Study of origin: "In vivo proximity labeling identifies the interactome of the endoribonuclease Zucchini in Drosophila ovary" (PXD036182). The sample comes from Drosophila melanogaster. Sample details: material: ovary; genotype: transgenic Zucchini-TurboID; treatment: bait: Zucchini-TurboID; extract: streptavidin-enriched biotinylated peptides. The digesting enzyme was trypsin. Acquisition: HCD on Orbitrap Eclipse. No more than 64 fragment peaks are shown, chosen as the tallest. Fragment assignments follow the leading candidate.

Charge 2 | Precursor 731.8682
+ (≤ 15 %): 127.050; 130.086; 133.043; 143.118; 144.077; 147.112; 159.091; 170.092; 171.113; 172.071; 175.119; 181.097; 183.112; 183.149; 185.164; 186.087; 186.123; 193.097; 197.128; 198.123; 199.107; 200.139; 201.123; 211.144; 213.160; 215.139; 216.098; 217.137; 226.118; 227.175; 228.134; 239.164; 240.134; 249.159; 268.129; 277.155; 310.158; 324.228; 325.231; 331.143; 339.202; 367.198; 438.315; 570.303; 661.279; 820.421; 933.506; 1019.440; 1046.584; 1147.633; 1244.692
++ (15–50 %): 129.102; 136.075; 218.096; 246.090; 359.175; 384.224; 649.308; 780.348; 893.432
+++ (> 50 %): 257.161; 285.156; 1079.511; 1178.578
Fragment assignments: 175.119 [y1 +R]; 649.308 [y5]; 780.348 [y6 +M]; 893.432 [y7 +L]; 1079.511 [y8 +W]; 1178.578 [y9 +V]; 172.071 [b1 +(+57.02)-N]; 285.156 [b2 +I]; 384.224 [b3 +V]; 570.303 [b4 +W]; 268.129 [b2-17]; 367.198 [b3-17]; 144.077 [a1]; 257.161 [a2]; 185.164 [internal-IV-28]; 200.139 [internal-NL-28]; 213.160 [internal-IV]; 228.134 [internal-NL]; 133.043 [C(cam) immonium]; 159.091 [W immonium]
Peptide call: (+57.02)-NIVWLMSNLC(+57.02)R (prob. 80%); or anything else (prob. 20%)